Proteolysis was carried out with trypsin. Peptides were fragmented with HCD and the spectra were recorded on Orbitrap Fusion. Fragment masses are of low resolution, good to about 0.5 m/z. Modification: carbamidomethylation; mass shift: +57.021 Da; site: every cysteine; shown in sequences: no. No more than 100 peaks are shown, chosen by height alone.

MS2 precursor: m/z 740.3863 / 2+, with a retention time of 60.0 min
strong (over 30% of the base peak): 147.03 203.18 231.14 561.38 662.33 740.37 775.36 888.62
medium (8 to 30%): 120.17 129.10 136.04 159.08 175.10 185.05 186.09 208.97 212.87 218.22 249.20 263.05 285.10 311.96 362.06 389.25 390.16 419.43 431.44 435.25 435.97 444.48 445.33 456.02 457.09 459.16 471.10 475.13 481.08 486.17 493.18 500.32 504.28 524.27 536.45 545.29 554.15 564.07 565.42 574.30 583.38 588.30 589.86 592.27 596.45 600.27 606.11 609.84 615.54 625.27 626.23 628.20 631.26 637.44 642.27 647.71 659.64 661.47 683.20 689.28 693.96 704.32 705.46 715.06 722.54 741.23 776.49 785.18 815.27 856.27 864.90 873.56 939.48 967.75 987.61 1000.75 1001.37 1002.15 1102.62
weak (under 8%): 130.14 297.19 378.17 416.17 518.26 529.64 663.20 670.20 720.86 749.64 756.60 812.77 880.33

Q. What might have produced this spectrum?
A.
- TEFDVILTGDGGKK [almost certain]

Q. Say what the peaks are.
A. 120.17 is imm. F, 129.10 is y_1-H2O, 147.03 is y_1, 203.18 is a_2, 231.14 is b_2, 378.17 is b_3, 389.25 is y_4, 475.13 is b_4-H2O, 493.18 is b_4, 504.28 is y_5, 561.38 is y_6, 574.30 is b_5-H2O, 592.27 is b_5, 662.33 is y_7, 663.20 is y_7 M+1, 705.46 is b_6, 775.36 is y_8, 776.49 is y_8 M+1, 888.62 is y_9, 987.61 is y_10, 1102.62 is y_11

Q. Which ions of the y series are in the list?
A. y1, y4, y5, y6, y7, y8, y9, y10 and y11.

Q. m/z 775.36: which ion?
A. m/z: 775.36 | Ion: y_8 | Description: the last 8 residues (LTGDGGKK), charge 1+